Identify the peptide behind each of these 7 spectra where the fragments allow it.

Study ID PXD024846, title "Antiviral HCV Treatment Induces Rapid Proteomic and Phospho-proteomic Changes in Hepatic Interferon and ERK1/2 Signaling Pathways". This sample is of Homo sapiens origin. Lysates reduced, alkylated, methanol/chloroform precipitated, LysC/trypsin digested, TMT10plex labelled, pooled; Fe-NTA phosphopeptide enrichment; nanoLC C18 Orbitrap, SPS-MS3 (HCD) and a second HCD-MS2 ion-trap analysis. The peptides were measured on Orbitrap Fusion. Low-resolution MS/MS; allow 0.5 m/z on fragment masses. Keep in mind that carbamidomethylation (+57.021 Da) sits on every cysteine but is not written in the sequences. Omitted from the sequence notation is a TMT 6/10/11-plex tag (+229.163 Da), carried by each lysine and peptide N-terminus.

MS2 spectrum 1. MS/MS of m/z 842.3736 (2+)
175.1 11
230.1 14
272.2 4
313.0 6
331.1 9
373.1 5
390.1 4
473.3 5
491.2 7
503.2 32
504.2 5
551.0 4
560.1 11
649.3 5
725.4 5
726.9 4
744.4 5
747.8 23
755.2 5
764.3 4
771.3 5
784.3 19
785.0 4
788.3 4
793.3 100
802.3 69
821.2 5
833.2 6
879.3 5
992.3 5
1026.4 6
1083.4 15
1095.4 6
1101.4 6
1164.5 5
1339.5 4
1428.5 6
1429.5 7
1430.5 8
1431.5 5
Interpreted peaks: 175.1 -> y1 +R | 390.1 -> y3 +TN | 503.2 -> y4 +L | 879.3 -> y8 | 1026.4 -> y9 +F | 331.1 -> b1 +T | 491.2 -> b2 +C | 272.2 -> y2-NH3 | 373.1 -> y3-NH3 | 1095.4 -> y10-H3PO4 | 473.3 -> b2-H2O | 560.1 -> b3-H3PO4 | 764.3 -> b5-H3PO4 | 821.2 -> b6-H3PO4 | 1083.4 -> b8-H3PO4 | 793.3 -> prec-H3PO4²⁺ | 504.2 -> y4 isotope
Interpretation: TCS[Phospho]FGGFDLTNR, 98%
Molecular formula: C66[13C]4H108N18[15N]O25PS | Cleavages seen: 7 of 11

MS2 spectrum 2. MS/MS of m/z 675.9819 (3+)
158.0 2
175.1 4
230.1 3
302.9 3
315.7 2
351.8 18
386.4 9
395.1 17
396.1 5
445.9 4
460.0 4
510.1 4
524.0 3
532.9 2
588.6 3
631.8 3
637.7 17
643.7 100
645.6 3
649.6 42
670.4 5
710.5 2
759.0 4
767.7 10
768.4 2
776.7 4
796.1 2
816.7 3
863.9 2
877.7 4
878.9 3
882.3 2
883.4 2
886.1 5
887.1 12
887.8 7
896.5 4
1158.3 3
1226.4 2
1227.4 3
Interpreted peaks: 175.1 -> y1 +R | 395.1 -> y3 +GY | 510.1 -> y4 +D | 882.3 -> y7 +ENE | 351.8 -> b2²⁺ +KD | 637.7 -> b6²⁺ | 759.0 -> b8²⁺ +NE | 1226.4 -> y10-H3PO4 | 386.4 -> b3-H3PO4²⁺ | 460.0 -> b4-H3PO4²⁺ | 524.0 -> b5-H3PO4²⁺ | 588.6 -> b6-H3PO4²⁺ | 645.6 -> b7-H3PO4²⁺ | 767.7 -> b9-H3PO4²⁺ | 796.1 -> b10-H3PO4²⁺ | 877.7 -> b11-H3PO4²⁺ | 643.7 -> prec-H3PO4³⁺ | 396.1 -> y3 isotope
Interpretation: KDS[Phospho]FQENEDGYR, 99%
Molecular formula: C78[13C]8H131N20[15N]2O32P | Cleavages seen: 6 of 11

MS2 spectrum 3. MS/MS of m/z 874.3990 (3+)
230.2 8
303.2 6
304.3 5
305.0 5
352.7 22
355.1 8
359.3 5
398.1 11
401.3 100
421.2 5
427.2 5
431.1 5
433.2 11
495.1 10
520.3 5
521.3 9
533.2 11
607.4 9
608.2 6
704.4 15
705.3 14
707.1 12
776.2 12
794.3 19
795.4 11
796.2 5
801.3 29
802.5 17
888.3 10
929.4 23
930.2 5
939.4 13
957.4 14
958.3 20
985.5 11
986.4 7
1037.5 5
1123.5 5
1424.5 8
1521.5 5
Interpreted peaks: 433.2 -> y2 +GK | 520.3 -> y3 +S | 607.4 -> y4 +S | 704.4 -> y5 +P | 352.7 -> y5²⁺ | 801.3 -> y6 +P | 401.3 -> y6²⁺ | 888.3 -> y7 +S | 985.5 -> y8 +P | 958.3 -> y16²⁺ | 533.2 -> b3 +STD | 707.1 -> b5 +SS | 794.3 -> b6 +S | 957.4 -> b7 +Y | 359.3 -> y1-NH3 | 939.4 -> b7-H2O | 929.4 -> a7 | 776.2 -> b6-H2O or y13-NH3²⁺ | 795.4 -> b6 isotope | 802.5 -> y6 isotope | 986.4 -> y8 isotope
Interpretation: STDSSSYPS[Phospho]PCASPSPPSSGK, 50%; alternatively STDSSSYPSPCAS[Phospho]PSPPSSGK, 45%

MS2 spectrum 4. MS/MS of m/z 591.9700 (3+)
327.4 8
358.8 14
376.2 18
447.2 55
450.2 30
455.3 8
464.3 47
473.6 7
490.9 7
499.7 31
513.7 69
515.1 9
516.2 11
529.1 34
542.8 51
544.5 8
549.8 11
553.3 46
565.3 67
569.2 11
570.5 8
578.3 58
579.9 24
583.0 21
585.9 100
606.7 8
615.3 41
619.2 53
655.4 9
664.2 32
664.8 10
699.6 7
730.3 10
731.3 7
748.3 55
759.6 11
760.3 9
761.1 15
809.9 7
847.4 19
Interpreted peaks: 376.2 -> y1 +K | 447.2 -> y2 +A | 619.2 -> y4 +GD | 748.3 -> y5 +E | 847.4 -> y6 +V | 464.3 -> b5²⁺ | 513.7 -> b6²⁺ +V | 578.3 -> b7²⁺ +E | 606.7 -> b8²⁺ +G | 664.2 -> b9²⁺ +D | 730.3 -> y5-H2O | 358.8 -> b4-H3PO4²⁺ | 455.3 -> b5-H2O²⁺ | 529.1 -> b7-H3PO4²⁺ | 569.2 -> b7-H2O²⁺ | 615.3 -> b9-H3PO4²⁺ | 655.4 -> b9-H2O²⁺ | 585.9 -> prec-H2O³⁺
Interpretation: TRS[Phospho]CLVEGDAK, 70%; alternatively T[Phospho]RSCLVEGDAK, 25%

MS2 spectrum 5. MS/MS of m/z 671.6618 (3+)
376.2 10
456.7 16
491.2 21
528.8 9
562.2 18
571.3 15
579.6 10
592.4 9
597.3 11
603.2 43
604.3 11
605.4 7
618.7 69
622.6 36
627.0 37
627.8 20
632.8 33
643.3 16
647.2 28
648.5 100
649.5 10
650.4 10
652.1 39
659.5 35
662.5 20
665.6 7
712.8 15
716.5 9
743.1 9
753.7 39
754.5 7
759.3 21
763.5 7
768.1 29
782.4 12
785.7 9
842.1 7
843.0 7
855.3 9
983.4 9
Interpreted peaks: 376.2 -> y1 +K | 491.2 -> y2 +D | 592.4 -> y3 +T | 759.3 -> y4 +S[Phospho] | 579.6 -> y9²⁺ | 753.7 -> y12²⁺ +YGQ | 782.4 -> y13²⁺ +G | 456.7 -> b7²⁺ | 983.4 -> b8 +A | 627.8 -> b11²⁺ +GTL | 562.2 -> b10-H2O²⁺ | 618.7 -> b11-H2O²⁺ | 662.5 -> b12-H3PO4²⁺ | 712.8 -> b13-H3PO4²⁺ | 855.3 -> b6 or y5-NH3 | 665.6 -> prec-H2O³⁺
Interpretation: GYGYGQGAGTLS[Phospho]TDK, 90%; alternatively GYGYGQGAGTLST[Phospho]DK, 5%
Molecular formula: C79[13C]8H136N19[15N]2O31P | Cleavages seen: 9 of 14

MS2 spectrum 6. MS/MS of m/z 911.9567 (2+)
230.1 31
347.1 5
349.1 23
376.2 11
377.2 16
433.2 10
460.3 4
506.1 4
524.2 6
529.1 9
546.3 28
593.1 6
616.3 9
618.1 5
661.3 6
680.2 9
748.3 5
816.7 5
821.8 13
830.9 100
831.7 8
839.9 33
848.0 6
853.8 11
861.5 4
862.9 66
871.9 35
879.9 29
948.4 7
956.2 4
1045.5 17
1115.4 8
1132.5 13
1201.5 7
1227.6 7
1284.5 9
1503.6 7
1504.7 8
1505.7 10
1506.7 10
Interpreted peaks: 376.2 -> y1 +K | 433.2 -> y2 +G | 546.3 -> y3 +L | 661.3 -> y4 +D | 748.3 -> y5 +S | 861.5 -> y6 +L | 948.4 -> y7 +S | 1045.5 -> y8 +P | 1132.5 -> y9 +S | 377.2 -> b1 +F | 524.2 -> b2 +M[Oxidation] | 1115.4 -> y9-NH3 | 1201.5 -> y10-H3PO4 | 506.1 -> b2-H2O | 593.1 -> b3-H3PO4 | 680.2 -> b4-H3PO4 | 349.1 -> a1 | 862.9 -> prec-H3PO4²⁺
Interpretation: FM[Oxidation]S[Phospho]SPSLSDLGK, 60%; alternatively FM[Oxidation]SS[Phospho]PSLSDLGK, 40%

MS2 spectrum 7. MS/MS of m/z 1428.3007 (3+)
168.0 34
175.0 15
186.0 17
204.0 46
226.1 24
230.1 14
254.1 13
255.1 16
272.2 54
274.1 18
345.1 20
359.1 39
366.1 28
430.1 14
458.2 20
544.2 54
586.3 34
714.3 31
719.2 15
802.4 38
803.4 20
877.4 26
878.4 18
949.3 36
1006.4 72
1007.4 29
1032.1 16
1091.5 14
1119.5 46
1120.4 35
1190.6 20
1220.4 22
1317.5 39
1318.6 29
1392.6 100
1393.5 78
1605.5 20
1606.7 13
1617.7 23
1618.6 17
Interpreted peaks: 175.0 -> y1 +R | 272.2 -> y2 +P | 359.1 -> y3 +S | 430.1 -> y4 +A | 544.2 -> y6 +GG | 714.3 -> y8 +GL | 877.4 -> y9 +Y | 1120.4 -> y11 +QD | 345.1 -> b1 +D | 458.2 -> b2 +L | 586.3 -> b3 +Q | 802.4 -> b5 +SE | 1006.4 -> b7 +FG | 1119.5 -> b8 +I | 1220.4 -> b9 +T | 1392.6 -> b11 +GD | 1617.7 -> b13 +PQ | 254.1 -> y2-H2O | 255.1 -> y2-NH3 | 1605.5 -> y16-H2O | 1032.1 -> y20-H2O²⁺ | 1091.5 -> a8 | 949.3 -> b6 or y18²⁺ | 803.4 -> b5 isotope | 878.4 -> y9 isotope | 1007.4 -> b7 isotope | 1393.5 -> b11 isotope | 1618.6 -> b13 isotope
Interpretation: DLQSEFGITGDPQPSSFS[Phospho]PSSWCQGASQDYGLGGASPR, 40%; alternatively DLQSEFGITGDPQPSSFSPS[Phospho]SWCQGASQDYGLGGASPR, 10%; alternatively DLQSEFGITGDPQPSSFSPSS[Phospho]WCQGASQDYGLGGASPR, 10%; alternatively DLQSEFGITGDPQPS[Phospho]SFSPSSWCQGASQDYGLGGASPR, 10%